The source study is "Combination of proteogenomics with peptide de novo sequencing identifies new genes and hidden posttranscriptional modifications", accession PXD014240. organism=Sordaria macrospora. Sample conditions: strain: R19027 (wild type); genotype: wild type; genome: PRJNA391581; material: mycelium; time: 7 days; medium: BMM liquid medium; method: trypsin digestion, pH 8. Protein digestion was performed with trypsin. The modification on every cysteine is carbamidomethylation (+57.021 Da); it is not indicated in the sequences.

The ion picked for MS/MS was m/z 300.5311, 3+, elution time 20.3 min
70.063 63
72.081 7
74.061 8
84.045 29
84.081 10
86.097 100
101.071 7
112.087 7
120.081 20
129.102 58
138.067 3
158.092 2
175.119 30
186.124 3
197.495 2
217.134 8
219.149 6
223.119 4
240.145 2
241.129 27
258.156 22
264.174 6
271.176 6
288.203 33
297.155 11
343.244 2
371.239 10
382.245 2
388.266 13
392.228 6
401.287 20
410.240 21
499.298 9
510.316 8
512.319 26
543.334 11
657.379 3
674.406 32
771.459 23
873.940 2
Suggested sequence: TRLQLLR [almost certain]
Modifications: none | Elemental formula: C39H74N14O10 | Theoretical neutral mass: 898.5712 Da | Precursor error: +0.3 ppm | Explained intensity: 52% | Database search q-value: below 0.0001 | From protein: Uncharacterized protein (SMACR_04199, A0A8S8ZGA8)
Fragment ions: 74.061: a1; 84.045: imm(Q-17); 86.097: imm(L/I); 101.071: imm(Q); 112.087: imm(R-17); 158.092: y1-17; 175.119: y1; 186.124: b3^2; 240.145: b2-18; 241.129: b2-17; 258.156: b2; 271.176: y2-17; 288.203: y2; 343.244: a3; 371.239: b3; 401.287: y3; 499.298: b4; 512.319: y4-17